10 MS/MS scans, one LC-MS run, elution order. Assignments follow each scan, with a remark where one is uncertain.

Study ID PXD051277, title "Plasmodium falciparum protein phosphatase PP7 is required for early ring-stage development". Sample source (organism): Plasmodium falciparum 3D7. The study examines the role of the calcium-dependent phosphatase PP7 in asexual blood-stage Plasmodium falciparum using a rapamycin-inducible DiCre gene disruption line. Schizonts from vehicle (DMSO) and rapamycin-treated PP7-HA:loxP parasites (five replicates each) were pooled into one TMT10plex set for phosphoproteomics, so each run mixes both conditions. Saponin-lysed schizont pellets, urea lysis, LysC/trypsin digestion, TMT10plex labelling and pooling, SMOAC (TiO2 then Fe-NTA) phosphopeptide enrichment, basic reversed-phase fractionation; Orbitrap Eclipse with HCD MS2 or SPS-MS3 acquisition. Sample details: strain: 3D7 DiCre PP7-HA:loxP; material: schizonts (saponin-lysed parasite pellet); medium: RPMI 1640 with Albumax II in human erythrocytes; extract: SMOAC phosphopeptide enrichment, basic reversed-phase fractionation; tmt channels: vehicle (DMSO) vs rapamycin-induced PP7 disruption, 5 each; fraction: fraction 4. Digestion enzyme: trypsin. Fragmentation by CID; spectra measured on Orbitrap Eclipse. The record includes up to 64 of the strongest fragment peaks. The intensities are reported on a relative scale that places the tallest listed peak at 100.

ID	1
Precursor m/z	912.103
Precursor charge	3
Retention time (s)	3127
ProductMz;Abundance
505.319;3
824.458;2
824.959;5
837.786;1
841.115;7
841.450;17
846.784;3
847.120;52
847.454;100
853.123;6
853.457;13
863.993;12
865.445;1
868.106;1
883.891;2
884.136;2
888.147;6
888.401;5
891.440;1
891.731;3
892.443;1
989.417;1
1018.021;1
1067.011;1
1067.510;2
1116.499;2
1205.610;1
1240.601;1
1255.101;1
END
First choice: (tmt)-NS(ph)IYSDTQSS(ph)K(tmt)REDEK(tmt)
Confidence in the match: 15%
Other candidates: (tmt)-NS(ph)IYSDTQS(ph)SK(tmt)REDEK(tmt) [15%]; (tmt)-NS(ph)IYSDT(ph)QSSK(tmt)REDEK(tmt) [5%]; (tmt)-NSIYS(ph)DTQSS(ph)K(tmt)REDEK(tmt) [5%]; something else [60%]
Assignments (best match):
| m/z | ion |
|---|---|
| 505.319 | y2 |
| 824.458 | y10-H3PO4++ |
| 891.440 | b6-H3PO4 |
| 892.443 | b6-H3PO4 M+1 |
| 989.417 | b6 |

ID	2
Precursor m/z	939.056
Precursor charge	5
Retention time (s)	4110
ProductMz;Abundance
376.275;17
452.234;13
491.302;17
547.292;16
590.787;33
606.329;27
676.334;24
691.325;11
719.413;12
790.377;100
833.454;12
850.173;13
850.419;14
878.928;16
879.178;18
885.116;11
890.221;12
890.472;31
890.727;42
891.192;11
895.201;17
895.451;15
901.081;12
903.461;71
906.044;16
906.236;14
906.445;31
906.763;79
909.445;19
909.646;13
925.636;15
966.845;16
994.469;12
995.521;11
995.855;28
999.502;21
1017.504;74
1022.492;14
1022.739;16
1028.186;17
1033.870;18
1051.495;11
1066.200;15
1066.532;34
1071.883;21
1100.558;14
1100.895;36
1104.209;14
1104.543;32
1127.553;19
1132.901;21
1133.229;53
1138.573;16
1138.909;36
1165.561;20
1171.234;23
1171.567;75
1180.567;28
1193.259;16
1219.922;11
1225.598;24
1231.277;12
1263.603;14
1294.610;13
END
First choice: (tmt)-TSEENINYNSNNS(ph)NENSVQDK(tmt)K(tmt)SVEEHNIDDK(tmt)
Confidence in the match: 30%
Other candidates: (tmt)-TSEENINYNSNNSNENS(ph)VQDK(tmt)K(tmt)SVEEHNIDDK(tmt) [30%]; (tmt)-TSEENINYNSNNSNENSVQDK(tmt)K(tmt)S(ph)VEEHNIDDK(tmt) [25%]; something else [15%]
Assignments (best match):
| m/z | ion |
|---|---|
| 376.275 | y1 |
| 491.302 | y2 |
| 547.292 | b3 |
| 606.329 | y3 |
| 676.334 | b4 |
| 719.413 | y4 |
| 790.377 | b5 |
| 833.454 | y5 |
| 903.461 | b6 |
| 999.502 | b7-H2O |
| 1017.504 | b7 |
| 1028.186 | y20+++ |
| 1066.200 | y21+++ |
| 1066.532 | y21+++ M+1 |
| 1104.209 | y22+++ |
| 1104.543 | y22+++ M+1 |
| 1133.229 | y23+++ |
| 1171.234 | y24+++ |
| 1171.567 | y24+++ M+1 |
| 1180.567 | b8 |
| 1225.598 | y25+++ |
| 1263.603 | y26+++ |
| 1294.610 | b9 |

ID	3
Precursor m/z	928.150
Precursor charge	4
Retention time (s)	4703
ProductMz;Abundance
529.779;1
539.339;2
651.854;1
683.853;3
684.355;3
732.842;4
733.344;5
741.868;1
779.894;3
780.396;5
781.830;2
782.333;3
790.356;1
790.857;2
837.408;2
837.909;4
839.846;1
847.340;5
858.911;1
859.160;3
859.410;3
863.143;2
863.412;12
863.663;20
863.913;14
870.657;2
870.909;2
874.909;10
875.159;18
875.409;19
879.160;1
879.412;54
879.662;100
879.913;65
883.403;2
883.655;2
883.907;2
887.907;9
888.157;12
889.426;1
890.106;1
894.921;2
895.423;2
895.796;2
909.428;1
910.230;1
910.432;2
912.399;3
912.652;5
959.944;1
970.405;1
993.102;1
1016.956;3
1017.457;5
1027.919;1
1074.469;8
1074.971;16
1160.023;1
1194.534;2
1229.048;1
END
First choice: (tmt)-NVPLYNERNNDDDEDDGIS(ph)S(ph)TM(ox)RDYK(tmt)
Confidence in the match: 75%
Other candidates: (tmt)-NVPLYNERNNDDDEDDGISS(ph)T(ph)M(ox)RDYK(tmt) [5%]; (tmt)-NVPLYNERNNDDDEDDGIS(ph)ST(ph)M(ox)RDYK(tmt) [5%]
Assignments (best match):
| m/z | ion |
|---|---|
| 529.779 | y6++ |
| 539.339 | y2 |
| 732.842 | y10-H3PO4++ |
| 733.344 | y10-H3PO4++ M+1 |
| 779.894 | b11++ |
| 780.396 | b11++ M+1 |
| 781.830 | y10++ |
| 782.333 | y10++ M+1 |
| 790.356 | y11-H3PO4++ |
| 790.857 | y11-H3PO4++ M+1 |
| 837.408 | b12++ |
| 837.909 | b12++ M+1 |
| 894.921 | b13++ |
| 895.423 | b13++ M+1 |
| 1016.956 | b15++ |
| 1017.457 | b15++ M+1 |
| 1074.469 | b16++ |
| 1074.971 | b16++ M+1 |

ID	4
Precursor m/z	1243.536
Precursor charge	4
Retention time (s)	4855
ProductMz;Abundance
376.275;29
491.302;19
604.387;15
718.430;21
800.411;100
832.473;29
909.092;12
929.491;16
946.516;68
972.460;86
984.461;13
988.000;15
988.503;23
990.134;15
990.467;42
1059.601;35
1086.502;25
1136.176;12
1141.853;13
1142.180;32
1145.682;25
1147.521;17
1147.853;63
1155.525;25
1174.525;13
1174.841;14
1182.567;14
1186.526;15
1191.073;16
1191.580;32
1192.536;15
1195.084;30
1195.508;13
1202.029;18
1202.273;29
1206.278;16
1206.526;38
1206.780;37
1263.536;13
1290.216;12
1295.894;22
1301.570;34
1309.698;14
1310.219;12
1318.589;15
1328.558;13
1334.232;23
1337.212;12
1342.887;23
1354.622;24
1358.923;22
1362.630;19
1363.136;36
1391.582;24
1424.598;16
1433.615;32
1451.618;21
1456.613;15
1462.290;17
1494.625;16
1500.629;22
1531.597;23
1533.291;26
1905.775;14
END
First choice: (tmt)-LNNNDGDNS(ph)YDNENDMINNDYNERHSGNNSYINNNLDK(tmt)
Confidence in the match: 90%
Assignments:
| m/z | ion |
|---|---|
| 376.275 | y1 |
| 491.302 | y2 |
| 604.387 | y3 |
| 718.430 | y4 |
| 800.411 | b5 |
| 832.473 | y5 |
| 929.491 | y6-NH3 |
| 946.516 | y6 |
| 972.460 | b7 |
| 988.000 | y15++ |
| 988.503 | y15++ M+1 |
| 990.134 | y23+++ |
| 990.467 | y23+++ M+1 |
| 1059.601 | y7 |
| 1086.502 | b8 |
| 1147.521 | y27+++ |
| 1147.853 | y27+++ M+1 |
| 1155.525 | b9-H3PO4 |
| 1182.567 | y18-NH3++ |
| 1191.073 | y18++ |
| 1191.580 | y18++ M+1 |
| 1295.894 | y30+++ |
| 1309.698 | y9 |
| 1318.589 | b10-H3PO4 |
| 1362.630 | y21++ |
| 1363.136 | y21++ M+1 |
| 1433.615 | b11-H3PO4 |
| 1531.597 | b11 |
| 1905.775 | b15-H3PO4 |

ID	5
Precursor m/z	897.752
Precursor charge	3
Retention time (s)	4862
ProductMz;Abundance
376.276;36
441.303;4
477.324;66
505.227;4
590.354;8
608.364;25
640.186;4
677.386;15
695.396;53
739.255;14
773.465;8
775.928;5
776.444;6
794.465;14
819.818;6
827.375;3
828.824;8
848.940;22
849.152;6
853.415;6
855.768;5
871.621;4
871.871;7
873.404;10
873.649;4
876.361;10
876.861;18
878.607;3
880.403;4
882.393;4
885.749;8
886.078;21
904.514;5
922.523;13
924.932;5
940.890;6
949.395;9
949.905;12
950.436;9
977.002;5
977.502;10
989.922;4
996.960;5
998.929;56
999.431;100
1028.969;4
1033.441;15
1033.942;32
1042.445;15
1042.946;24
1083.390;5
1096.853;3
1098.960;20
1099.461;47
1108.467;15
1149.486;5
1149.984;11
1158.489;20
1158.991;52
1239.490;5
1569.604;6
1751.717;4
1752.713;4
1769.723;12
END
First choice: (ac)-AS(ph)TEEVSQERSENSIQVSMTK(tmt)
Confidence in the match: 65%
Other candidates: (ac)-AST(ph)EEVSQERSENSIQVSMTK(tmt) [35%]
Assignments (best match):
| m/z | ion |
|---|---|
| 376.276 | y1 |
| 477.324 | y2 |
| 590.354 | y3-H2O |
| 608.364 | y3 |
| 640.186 | b5 |
| 677.386 | y4-H2O |
| 695.396 | y4 |
| 739.255 | b6 |
| 794.465 | y5 |
| 819.818 | b14-H2O++ |
| 828.824 | b14++ |
| 876.361 | b15-H2O++ |
| 876.861 | b15-H2O++ M+1 |
| 904.514 | y6-H2O |
| 922.523 | y6 |
| 940.890 | b16-NH3++ |
| 949.395 | b16++ |
| 949.905 | b16++ M+1 |
| 977.002 | y15++ |
| 977.502 | y15++ M+1 |
| 989.922 | b17-H2O++ |
| 998.929 | b17++ |
| 999.431 | b17++ M+1 |
| 1033.441 | b18-H2O++ |
| 1033.942 | b18-H2O++ M+1 |
| 1042.445 | b18++ |
| 1042.946 | b18++ M+1 |
| 1083.390 | b9 |
| 1098.960 | b19-H2O++ |
| 1099.461 | b19-NH3++ |
| 1149.486 | b20-H2O++ |
| 1149.984 | b20-NH3++ |
| 1158.489 | b20++ |
| 1158.991 | b20++ M+1 |
| 1239.490 | b10 |
| 1569.604 | b13 |
| 1751.717 | b15-H2O |
| 1752.713 | b15-H2O M+1 |
| 1769.723 | b15 |

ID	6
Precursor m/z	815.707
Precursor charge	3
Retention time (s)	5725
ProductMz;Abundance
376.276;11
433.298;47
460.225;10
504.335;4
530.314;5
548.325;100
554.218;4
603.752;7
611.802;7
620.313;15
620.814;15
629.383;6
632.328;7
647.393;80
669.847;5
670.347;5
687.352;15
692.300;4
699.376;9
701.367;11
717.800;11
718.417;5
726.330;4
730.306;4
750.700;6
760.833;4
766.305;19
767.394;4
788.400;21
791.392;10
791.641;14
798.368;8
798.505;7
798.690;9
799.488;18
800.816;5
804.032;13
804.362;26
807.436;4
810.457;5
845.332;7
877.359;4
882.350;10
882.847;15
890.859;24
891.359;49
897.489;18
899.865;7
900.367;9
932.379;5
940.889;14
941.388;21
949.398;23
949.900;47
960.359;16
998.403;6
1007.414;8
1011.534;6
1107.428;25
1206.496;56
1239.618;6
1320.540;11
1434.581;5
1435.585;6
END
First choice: (tmt)-S(ph)M(ox)SVDDFVNNNSYVDGK(tmt)
Confidence in the match: 55%
Other candidates: (tmt)-SM(ox)S(ph)VDDFVNNNSYVDGK(tmt) [45%]
Assignments (best match):
| m/z | ion |
|---|---|
| 376.276 | y1 |
| 433.298 | y2 |
| 530.314 | y3-H2O |
| 548.325 | y3 |
| 611.802 | y9-NH3++ |
| 620.313 | y9++ |
| 620.814 | y9++ M+1 |
| 629.383 | y4-H2O |
| 632.328 | b4-H3PO4 |
| 647.393 | y4 |
| 669.847 | y10++ |
| 670.347 | y10++ M+1 |
| 730.306 | b4 |
| 810.457 | y5 |
| 845.332 | b5 |
| 897.489 | y6 |
| 960.359 | b6 |
| 1011.534 | y7 |
| 1107.428 | b7 |
| 1206.496 | b8 |
| 1239.618 | y9 |
| 1320.540 | b9 |
| 1434.581 | b10 |
| 1435.585 | b10 M+1 |

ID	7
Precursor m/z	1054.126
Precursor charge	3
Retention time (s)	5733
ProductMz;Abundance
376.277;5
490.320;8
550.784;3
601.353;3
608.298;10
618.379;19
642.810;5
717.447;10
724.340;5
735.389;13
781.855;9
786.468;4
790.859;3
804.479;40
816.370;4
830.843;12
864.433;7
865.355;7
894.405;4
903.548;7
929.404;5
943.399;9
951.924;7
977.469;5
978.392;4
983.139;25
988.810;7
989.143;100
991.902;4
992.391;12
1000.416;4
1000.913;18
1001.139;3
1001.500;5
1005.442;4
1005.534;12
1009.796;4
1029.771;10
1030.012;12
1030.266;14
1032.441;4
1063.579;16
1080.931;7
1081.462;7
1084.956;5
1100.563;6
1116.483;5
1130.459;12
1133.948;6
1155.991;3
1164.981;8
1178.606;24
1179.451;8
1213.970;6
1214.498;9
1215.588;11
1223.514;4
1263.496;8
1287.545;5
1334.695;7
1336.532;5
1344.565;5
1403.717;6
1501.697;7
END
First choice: (tmt)-LY(ph)NNEHVDSYDS(ph)GVDC(cam)VSVQNK(tmt)
Confidence in the match: 60%
Other candidates: (tmt)-LYNNEHVDS(ph)YDS(ph)GVDC(cam)VSVQNK(tmt) [35%]
Assignments (best match):
| m/z | ion |
|---|---|
| 376.277 | y1 |
| 490.320 | y2 |
| 601.353 | y3-NH3 |
| 618.379 | y3 |
| 717.447 | y4 |
| 786.468 | y5-H2O |
| 804.479 | y5 |
| 903.548 | y6 |
| 991.902 | b14++ |
| 1000.416 | b15-H3PO4++ |
| 1032.441 | y16-NH3++ |
| 1063.579 | y7 |
| 1178.606 | y8 |
| 1213.970 | b18-NH3++ |
| 1263.496 | b19-NH3++ |
| 1334.695 | y10 |
| 1403.717 | y11-H3PO4 |
| 1501.697 | y11 |

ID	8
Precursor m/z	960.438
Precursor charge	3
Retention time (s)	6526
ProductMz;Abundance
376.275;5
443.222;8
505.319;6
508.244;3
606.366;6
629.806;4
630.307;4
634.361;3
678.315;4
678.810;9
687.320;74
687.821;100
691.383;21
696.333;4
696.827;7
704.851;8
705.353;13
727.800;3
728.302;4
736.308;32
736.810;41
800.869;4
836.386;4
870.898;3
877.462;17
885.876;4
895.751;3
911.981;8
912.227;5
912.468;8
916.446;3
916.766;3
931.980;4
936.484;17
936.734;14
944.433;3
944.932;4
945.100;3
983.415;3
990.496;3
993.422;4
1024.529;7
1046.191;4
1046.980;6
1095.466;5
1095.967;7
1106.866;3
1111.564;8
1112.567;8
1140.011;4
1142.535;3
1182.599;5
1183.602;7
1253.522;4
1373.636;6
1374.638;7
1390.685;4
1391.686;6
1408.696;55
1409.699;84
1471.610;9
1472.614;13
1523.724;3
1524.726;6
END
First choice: (tmt)-SNS(ph)RNDEMLDPEASFWGEEK(tmt)
Confidence in the match: 55%
Other candidates: (tmt)-S(ph)NSRNDEMLDPEASFWGEEK(tmt) [45%]
Assignments (best match):
| m/z | ion |
|---|---|
| 376.275 | y1 |
| 443.222 | b6-H3PO4++ |
| 505.319 | y2 |
| 629.806 | b9-H3PO4++ |
| 630.307 | b9-H3PO4++ M+1 |
| 634.361 | y3 |
| 687.320 | b10-H3PO4++ |
| 687.821 | b10-H3PO4++ M+1 |
| 691.383 | y4 |
| 696.333 | y10-NH3++ |
| 704.851 | y10++ |
| 705.353 | y10++ M+1 |
| 727.800 | b10-NH3++ |
| 728.302 | b10-NH3++ M+1 |
| 736.308 | b10++ |
| 736.810 | b10++ M+1 |
| 877.462 | y5 |
| 983.415 | b6 |
| 1024.529 | y6 |
| 1111.564 | y7 |
| 1112.567 | y7 M+1 |
| 1182.599 | y8 |
| 1183.602 | y8 M+1 |
| 1373.636 | b10-H3PO4 |
| 1374.638 | b10-H3PO4 M+1 |
| 1390.685 | y10-H2O |
| 1391.686 | y10-H2O M+1 |
| 1408.696 | y10 |
| 1409.699 | y10 M+1 |
| 1471.610 | b10 |
| 1472.614 | b10 M+1 |
| 1523.724 | y11 |

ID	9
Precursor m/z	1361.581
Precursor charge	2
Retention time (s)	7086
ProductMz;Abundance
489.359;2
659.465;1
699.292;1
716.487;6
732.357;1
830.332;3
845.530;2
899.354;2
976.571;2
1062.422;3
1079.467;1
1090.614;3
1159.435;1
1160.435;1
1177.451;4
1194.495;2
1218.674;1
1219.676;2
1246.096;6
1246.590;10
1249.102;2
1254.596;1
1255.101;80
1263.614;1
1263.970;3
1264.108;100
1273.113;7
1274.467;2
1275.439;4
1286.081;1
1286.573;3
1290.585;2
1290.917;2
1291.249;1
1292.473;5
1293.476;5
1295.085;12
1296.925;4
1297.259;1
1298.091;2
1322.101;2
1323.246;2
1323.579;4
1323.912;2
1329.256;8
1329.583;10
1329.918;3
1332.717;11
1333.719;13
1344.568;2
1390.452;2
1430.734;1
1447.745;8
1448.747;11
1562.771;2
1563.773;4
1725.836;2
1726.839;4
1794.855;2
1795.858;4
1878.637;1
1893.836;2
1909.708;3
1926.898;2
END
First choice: (tmt)-S(ph)STNMS(ph)YDDNQNMEGGLLK(tmt)
Confidence in the match: 40%
Other candidates: (tmt)-SS(ph)TNMS(ph)YDDNQNMEGGLLK(tmt) [40%]; (tmt)-SST(ph)NMS(ph)YDDNQNMEGGLLK(tmt) [15%]
Assignments (best match):
| m/z | ion |
|---|---|
| 489.359 | y2 |
| 659.465 | y4 |
| 699.292 | b4 |
| 716.487 | y5 |
| 732.357 | b5-H3PO4 |
| 830.332 | b5 |
| 845.530 | y6 |
| 899.354 | b6-H3PO4 |
| 976.571 | y7 |
| 1062.422 | b7-H3PO4 |
| 1090.614 | y8 |
| 1177.451 | b8-H3PO4 |
| 1218.674 | y9 |
| 1219.676 | y9 M+1 |
| 1292.473 | b9-H3PO4 |
| 1293.476 | b9-H3PO4 M+1 |
| 1332.717 | y10 |
| 1333.719 | y10 M+1 |
| 1390.452 | b9 |
| 1447.745 | y11 |
| 1448.747 | y11 M+1 |
| 1562.771 | y12 |
| 1725.836 | y13 |
| 1726.839 | y13 M+1 |
| 1794.855 | y14-H3PO4 |

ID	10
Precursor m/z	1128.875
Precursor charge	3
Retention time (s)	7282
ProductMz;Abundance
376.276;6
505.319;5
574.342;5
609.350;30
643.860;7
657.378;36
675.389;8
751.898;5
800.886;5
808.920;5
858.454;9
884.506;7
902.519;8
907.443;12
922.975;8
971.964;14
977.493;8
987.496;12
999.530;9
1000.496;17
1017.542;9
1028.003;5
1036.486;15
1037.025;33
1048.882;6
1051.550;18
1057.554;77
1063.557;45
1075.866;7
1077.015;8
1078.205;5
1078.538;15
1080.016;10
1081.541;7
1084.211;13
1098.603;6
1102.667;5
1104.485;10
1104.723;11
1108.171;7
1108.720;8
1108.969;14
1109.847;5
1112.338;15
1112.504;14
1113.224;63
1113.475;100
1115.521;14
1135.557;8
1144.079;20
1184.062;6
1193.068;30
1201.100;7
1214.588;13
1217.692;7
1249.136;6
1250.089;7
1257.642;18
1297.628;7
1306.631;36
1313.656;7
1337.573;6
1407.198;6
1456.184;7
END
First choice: (tmt)-K(tmt)NSNTVDS(ph)SENVEEVVDNLTS(ph)EK(tmt)
Confidence in the match: 85%
Other candidates: (tmt)-K(tmt)NSNTVDSS(ph)ENVEEVVDNLTS(ph)EK(tmt) [5%]
Assignments (best match):
| m/z | ion |
|---|---|
| 376.276 | y1 |
| 505.319 | y2 |
| 574.342 | y3-H3PO4 |
| 609.350 | b7++ |
| 643.860 | b8-H3PO4++ |
| 675.389 | y4-H3PO4 |
| 751.898 | b10-H3PO4++ |
| 800.886 | b10++ |
| 808.920 | b11-H3PO4++ |
| 858.454 | b12-H3PO4++ |
| 902.519 | y6-H3PO4 |
| 907.443 | b12++ |
| 922.975 | b13-H3PO4++ |
| 971.964 | b13++ |
| 987.496 | b14-H3PO4++ |
| 1000.496 | y6 |
| 1017.542 | y7-H3PO4 |
| 1036.486 | b14++ |
| 1037.025 | b15-H3PO4++ |
| 1077.015 | b15-H2O++ |
| 1102.667 | b6 |
| 1115.521 | y7 |
| 1135.557 | b16++ |
| 1144.079 | b17-H3PO4++ |
| 1184.062 | b17-H2O++ |
| 1193.068 | b17++ |
| 1201.100 | b18-H3PO4++ |
| 1214.588 | y8 |
| 1217.692 | b7 |
| 1250.089 | b18++ |
| 1257.642 | b19-H3PO4++ |
| 1297.628 | b19-H2O++ |
| 1306.631 | b19++ |
| 1313.656 | y9 |
| 1456.184 | b22-H3PO4++ |